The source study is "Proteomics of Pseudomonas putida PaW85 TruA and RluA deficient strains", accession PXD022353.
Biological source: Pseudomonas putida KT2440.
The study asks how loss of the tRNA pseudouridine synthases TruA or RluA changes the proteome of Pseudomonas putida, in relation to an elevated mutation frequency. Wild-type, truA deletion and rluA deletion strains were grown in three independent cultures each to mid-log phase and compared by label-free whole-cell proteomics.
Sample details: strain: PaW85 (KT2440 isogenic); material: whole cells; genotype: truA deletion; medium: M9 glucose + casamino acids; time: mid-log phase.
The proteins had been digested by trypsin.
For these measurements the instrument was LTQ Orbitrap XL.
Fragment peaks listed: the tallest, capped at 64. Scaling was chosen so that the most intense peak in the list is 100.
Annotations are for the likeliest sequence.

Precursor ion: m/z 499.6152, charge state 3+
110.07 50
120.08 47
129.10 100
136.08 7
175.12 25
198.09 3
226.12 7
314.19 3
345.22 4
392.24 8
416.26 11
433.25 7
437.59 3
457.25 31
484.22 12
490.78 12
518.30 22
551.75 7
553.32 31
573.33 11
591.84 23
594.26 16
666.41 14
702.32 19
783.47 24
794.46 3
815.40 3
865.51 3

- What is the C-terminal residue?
  Arginine (R).

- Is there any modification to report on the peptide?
  None to report.

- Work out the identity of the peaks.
  imm(H) = 110.07, imm(F) = 120.08, y1 = 175.12, y3 = 416.26, y7++ = 433.25, y9++ = 518.30, y4 = 553.32, y10++ = 591.84, y5 = 666.41, y6 = 794.46, y7 = 865.51

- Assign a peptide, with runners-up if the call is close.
  ADKFGLAQLHQLR
Chance of being right: 99%

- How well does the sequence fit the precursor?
  The calculated m/z equals 499.6159; accordingly, the error equals -1.5 ppm.

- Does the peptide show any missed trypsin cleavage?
  1 missed, following K3.

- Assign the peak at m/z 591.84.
  The m/z 591.84 peak is y10++, meaning the last 10 residues (FGLAQLHQLR), charge 2+.

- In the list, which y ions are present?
  y1, y3, y4, y5, y6, y7, y9 and y10.